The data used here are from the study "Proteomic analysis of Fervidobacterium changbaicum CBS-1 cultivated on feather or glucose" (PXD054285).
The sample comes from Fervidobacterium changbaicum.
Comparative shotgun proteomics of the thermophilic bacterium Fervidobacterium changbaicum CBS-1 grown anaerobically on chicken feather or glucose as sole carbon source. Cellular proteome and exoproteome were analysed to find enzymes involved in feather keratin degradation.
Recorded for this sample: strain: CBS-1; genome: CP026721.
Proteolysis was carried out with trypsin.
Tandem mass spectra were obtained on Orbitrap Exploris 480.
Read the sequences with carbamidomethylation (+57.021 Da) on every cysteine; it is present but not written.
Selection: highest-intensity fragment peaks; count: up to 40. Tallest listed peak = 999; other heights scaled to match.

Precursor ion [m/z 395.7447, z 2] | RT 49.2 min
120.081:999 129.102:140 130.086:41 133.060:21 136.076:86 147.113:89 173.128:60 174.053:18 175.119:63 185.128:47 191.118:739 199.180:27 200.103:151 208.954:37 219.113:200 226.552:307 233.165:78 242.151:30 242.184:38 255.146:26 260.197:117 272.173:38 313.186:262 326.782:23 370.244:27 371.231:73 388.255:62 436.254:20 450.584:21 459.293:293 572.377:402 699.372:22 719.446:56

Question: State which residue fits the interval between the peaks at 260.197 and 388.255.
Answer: The difference is 128.058, which corresponds to glutamine (Q), residue mass 128.059.

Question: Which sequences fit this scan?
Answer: AFLAQIK 0.99

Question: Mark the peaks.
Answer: 147.113 = y1, 260.197 = y2, 388.255 = y3, 459.293 = y4, 572.377 = y5, 719.446 = y6, 219.113 = b2, 129.102 = y1-H2O, 130.086 = y1-NH3, 242.184 = y2-H2O, 370.244 = y3-H2O, 371.231 = y3-NH3, 191.118 = a2, 185.128 = int LA, 200.103 = int AQ, 242.151 = int QI, 313.186 = int LAQ, 120.081 = immonium F